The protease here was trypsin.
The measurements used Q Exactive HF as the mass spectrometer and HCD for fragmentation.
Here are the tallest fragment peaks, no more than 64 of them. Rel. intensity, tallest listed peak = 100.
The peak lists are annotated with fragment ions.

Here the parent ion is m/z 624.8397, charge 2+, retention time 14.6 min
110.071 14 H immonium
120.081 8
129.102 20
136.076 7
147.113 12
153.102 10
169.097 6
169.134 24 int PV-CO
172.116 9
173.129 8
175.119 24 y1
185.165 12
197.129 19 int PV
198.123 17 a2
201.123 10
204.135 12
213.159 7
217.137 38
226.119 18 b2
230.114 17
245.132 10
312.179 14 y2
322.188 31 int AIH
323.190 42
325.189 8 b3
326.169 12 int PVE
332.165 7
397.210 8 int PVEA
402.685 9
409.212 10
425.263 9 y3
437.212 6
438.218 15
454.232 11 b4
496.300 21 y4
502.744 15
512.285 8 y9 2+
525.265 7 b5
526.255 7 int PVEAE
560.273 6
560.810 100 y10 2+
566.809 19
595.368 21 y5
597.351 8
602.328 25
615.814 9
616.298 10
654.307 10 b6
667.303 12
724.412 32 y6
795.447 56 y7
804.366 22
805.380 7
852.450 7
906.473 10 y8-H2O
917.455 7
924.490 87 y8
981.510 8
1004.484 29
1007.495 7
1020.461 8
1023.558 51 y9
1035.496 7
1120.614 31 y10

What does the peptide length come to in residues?
Length: 11 residues.

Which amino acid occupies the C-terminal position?
R (arginine).

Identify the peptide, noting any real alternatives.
{"[Carbamidomethyl]-APVEAEVAIHR": "good, 85%"}

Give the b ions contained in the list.
b2, b3, b4, b5 and b6.

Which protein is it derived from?
Small ribosomal subunit protein uS10 (F2P81_019372, A0A6A4S7M0), residues 9 to 19 (shared; other genes: 2).

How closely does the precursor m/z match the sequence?
Since the calculated m/z is 624.8384, the error works out to +2.1 ppm.

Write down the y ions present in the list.
y1, y2, y3, y4, y5, y6, y7, y8, y9 and y10.